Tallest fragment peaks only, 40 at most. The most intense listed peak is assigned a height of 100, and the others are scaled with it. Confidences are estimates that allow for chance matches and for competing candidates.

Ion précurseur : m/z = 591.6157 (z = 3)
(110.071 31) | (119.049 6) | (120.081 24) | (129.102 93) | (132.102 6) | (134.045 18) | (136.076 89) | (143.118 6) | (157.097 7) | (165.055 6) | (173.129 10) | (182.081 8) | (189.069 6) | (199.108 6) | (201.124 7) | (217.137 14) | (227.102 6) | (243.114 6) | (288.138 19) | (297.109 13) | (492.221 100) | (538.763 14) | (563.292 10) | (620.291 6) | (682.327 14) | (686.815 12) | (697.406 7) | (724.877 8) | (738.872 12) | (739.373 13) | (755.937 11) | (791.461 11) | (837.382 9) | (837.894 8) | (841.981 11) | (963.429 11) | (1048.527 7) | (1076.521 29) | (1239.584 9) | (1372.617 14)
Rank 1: VGMLPEKDCRYALYD
Probability correct: 99%
Mods: none | Monoisotopic mass: 1771.8273 Da | Share of listed intensity explained: 47% | Bond coverage: 7 of 14 | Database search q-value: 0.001 | Species: Homo sapiens | Residues whose order the peaks leave open: P5-A12
Peak assignments:
(110.071 31) [?] | (119.049 6) [?] | (120.081 24) [?] | (129.102 93) [a2] | (132.102 6) [?] | (134.045 18) [y1] | (136.076 89) [imm(Y)] | (143.118 6) [?] | (157.097 7) [b2] | (165.055 6) [?] | (173.129 10) [?] | (182.081 8) [?] | (189.069 6) [int GM] | (199.108 6) [int PE-CO] | (201.124 7) [?] | (217.137 14) [?] | (227.102 6) [int PE] | (243.114 6) [?] | (288.138 19) [b3] | (297.109 13) [y2] | (492.221 100) [?] | (538.763 14) [?] | (563.292 10) [?] | (620.291 6) [?] | (682.327 14) [b12(2+)] | (686.815 12) [y11(2+)] | (697.406 7) [?] | (724.877 8) [?] | (738.872 12) [b13(2+)] | (739.373 13) [b13(2+) isotope] | (755.937 11) [?] | (791.461 11) [?] | (837.382 9) [y14(2+)] | (837.894 8) [?] | (841.981 11) [?] | (963.429 11) [?] | (1048.527 7) [?] | (1076.521 29) [?] | (1239.584 9) [?] | (1372.617 14) [y11]

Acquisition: Species listed for the study: Escherichia coli and Homo sapiens. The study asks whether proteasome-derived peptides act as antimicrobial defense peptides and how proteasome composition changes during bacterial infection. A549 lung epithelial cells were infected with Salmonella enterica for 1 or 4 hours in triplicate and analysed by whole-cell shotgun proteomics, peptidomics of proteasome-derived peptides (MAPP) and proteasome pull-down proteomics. The sample: strain: A549; material: cells. The peptides were analyzed without enzymatic digestion. Acquisition details: instrument Orbitrap Exploris 480, fragmentation HCD.